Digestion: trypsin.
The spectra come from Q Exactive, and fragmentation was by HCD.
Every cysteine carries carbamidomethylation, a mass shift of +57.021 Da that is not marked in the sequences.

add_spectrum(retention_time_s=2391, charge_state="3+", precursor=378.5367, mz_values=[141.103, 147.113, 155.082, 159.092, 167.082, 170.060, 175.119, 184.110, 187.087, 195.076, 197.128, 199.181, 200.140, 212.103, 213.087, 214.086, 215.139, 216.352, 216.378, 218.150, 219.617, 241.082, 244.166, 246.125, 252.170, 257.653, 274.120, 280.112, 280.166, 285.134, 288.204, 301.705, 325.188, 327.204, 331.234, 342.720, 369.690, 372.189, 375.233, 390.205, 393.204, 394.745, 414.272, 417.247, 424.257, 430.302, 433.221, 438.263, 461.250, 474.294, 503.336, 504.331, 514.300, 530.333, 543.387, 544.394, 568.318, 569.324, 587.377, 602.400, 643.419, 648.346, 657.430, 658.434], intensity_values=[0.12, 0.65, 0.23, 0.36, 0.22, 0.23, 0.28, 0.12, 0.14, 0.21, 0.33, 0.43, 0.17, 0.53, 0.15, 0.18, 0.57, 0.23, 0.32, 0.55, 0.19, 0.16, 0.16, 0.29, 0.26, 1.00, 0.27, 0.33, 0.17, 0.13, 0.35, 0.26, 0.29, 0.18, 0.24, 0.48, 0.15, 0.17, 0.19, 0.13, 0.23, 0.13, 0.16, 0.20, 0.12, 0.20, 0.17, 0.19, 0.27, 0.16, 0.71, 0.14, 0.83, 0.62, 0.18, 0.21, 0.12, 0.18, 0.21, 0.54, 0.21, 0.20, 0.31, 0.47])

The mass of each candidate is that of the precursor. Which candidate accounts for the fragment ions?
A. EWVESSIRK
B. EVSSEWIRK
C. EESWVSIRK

EESWVSIRK, option C. b and y ions matched: 3 for A, 1 for B and 7 for C.

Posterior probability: 0.99
Identified fragments: 503.336 is y4 | 147.113 is y1 | 602.400 is y5 | 159.092 is imm W | 252.170 is y4^2 | 301.705 is y5^2 | 438.263 is y7^2 | 200.140 is y3-NH3^2 | 241.082 is b2-H2O | 394.745 is y6^2